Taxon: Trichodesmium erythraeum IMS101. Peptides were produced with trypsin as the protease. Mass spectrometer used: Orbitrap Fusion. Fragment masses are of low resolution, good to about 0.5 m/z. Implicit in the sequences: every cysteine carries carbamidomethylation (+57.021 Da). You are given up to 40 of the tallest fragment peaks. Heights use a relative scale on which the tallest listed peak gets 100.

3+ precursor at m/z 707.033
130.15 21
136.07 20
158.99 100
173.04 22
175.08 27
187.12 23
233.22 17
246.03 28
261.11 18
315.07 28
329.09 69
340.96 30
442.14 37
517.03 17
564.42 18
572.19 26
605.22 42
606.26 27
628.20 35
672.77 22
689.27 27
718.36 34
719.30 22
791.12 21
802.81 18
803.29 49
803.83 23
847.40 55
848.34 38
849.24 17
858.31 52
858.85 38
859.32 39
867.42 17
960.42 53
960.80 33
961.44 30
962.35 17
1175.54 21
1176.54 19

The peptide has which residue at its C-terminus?
Arginine, R.

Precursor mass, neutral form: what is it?
Mass (neutral) 2118.077 Da, computed as (m/z − 1.00728) × 3.

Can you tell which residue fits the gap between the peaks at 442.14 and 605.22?
It works out to 163.08, which fits tyrosine (Y) (residue mass 163.06).

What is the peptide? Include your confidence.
{"ISWQGGDEASKLELYLPGR": "confident, 99%"}

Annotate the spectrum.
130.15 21 none
136.07 20 Imm-Y
158.99 100 Imm-W
173.04 22 a2
175.08 27 y1
187.12 23 none
233.22 17 none
246.03 28 none
261.11 18 none
315.07 28 none
329.09 69 y3
340.96 30 none
442.14 37 y4
517.03 17 none
564.42 18 none
572.19 26 b5
605.22 42 y5
606.26 27 none
628.20 35 b12-H2O++ or b12-NH3++
672.77 22 none
689.27 27 none
718.36 34 y6
719.30 22 none
791.12 21 none
802.81 18 none
803.29 49 y15++
803.83 23 none
847.40 55 y7
848.34 38 y7 isotope
849.24 17 none
858.31 52 none
858.85 38 none
859.32 39 none
867.42 17 y16++
960.42 53 y8
960.80 33 none
961.44 30 none
962.35 17 none
1175.54 21 y10
1176.54 19 y10 isotope